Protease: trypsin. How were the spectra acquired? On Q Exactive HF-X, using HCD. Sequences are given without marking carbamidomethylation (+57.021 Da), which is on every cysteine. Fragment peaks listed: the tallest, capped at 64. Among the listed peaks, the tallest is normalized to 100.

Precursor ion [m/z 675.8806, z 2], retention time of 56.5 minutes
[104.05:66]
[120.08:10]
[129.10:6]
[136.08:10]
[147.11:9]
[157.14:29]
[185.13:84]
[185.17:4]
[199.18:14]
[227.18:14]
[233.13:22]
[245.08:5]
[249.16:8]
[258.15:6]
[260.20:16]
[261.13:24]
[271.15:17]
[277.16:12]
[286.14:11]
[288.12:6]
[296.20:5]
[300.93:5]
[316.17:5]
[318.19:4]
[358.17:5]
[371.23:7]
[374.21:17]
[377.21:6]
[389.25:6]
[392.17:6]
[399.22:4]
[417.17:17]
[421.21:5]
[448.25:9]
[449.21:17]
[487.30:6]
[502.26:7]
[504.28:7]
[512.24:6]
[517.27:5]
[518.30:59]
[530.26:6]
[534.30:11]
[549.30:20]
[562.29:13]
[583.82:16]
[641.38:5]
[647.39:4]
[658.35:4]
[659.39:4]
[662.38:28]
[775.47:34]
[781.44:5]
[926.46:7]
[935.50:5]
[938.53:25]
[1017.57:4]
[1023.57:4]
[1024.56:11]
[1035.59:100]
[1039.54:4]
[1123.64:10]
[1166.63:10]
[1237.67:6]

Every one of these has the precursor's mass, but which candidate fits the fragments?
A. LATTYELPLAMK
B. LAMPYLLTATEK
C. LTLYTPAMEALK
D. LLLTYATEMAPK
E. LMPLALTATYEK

Pick B, LAMPYLLTATEK. Compare the matched b and y ions: 5 for A, 14 for B, 3 for C, 3 for D and 2 for E.

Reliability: 0.99
Fragment assignments: 1035.59 is y9, 185.13 is b2, 104.05 is imm M, 518.30 is y9²⁺, 775.47 is y7, 157.14 is a2, 662.38 is y6, 938.53 is y8, 261.13 is internal PY, 233.13 is internal PY-CO, 549.30 is y5, 374.21 is internal PYL, 583.82 is y10²⁺, 199.18 is internal LL-CO, 227.18 is internal LL, 277.16 is internal YL, 1166.63 is y10, 136.08 is imm Y, 147.11 is y1, 448.25 is y4, 249.16 is internal YL-CO, 377.21 is y3, 392.17 is internal MPY, 1237.67 is y11, 129.10 is y1-H2O, 258.15 is y2-H2O, 316.17 is b3, 1017.57 is y9-H2O